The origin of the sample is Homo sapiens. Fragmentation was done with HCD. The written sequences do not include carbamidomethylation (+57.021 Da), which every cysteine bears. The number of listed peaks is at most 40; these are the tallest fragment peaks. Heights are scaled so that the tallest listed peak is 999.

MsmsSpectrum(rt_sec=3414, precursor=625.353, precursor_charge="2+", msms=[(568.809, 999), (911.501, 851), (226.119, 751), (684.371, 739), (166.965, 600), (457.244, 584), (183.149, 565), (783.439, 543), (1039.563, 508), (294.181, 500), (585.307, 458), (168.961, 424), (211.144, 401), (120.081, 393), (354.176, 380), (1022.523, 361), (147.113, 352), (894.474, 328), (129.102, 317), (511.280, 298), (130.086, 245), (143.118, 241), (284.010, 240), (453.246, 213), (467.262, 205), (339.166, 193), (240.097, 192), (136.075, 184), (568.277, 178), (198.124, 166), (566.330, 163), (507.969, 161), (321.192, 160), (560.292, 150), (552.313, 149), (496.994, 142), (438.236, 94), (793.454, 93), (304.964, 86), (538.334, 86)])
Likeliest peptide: LPQQVVQYFK (very high)
Molecular formula: C60H92N14O15
Matched intensity: 80%
Bond coverage: 9 of 9
From protein: Copine-2 (CPNE2, Q96FN4)
Protein positions: 527-536
Species: Homo sapiens
Observed mass: 1248.691 Da
Order not fixed by the main ion series: none
Fragment ions: 120.08: Imm-F | 129.10: y1-18 | 130.09: y1-17 | 136.08: Imm-Y | 147.11: y1 | 183.15: a2 | 198.12: internal PQ-28 | 211.14: b2 | 226.12: internal PQ | 294.18: y2 | 321.19: b3-18 | 354.18: internal PQQ | 453.25: internal PQQV | 457.24: y3 | 467.26: b4 | 538.33: a5 | 552.31: internal PQQVV | 560.29: y9-17(2+) | 566.33: b5 | 568.28: y4-17 | 568.81: y9(2+) | 585.31: y4 | 684.37: y5 | 783.44: y6 | 793.45: b7 | 894.47: y7-17 | 911.50: y7 | 1022.52: y8-17 | 1039.56: y8